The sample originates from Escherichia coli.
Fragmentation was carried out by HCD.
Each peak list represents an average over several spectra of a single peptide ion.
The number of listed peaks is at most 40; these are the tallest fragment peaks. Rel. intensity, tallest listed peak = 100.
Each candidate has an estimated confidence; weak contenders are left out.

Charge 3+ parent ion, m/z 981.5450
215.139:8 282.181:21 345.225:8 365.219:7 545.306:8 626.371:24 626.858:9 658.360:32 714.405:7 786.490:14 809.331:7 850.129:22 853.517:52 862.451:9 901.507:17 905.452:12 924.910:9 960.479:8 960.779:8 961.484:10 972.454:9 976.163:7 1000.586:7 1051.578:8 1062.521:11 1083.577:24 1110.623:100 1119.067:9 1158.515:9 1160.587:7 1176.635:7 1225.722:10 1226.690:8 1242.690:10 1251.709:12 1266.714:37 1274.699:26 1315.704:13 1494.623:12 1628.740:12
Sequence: ALPLPVSVPSHC(cam)ALM(ox)KPAADKLAVELAK
Conf.: about even
Peak annotations:
ion	m/z
b_3	282.181
y_20-CH4SO²⁺	1051.578
y_20²⁺	1083.577
y_22²⁺	1176.635
y_12	1225.722
y_24-CH4SO²⁺	1242.690
y_24²⁺	1274.699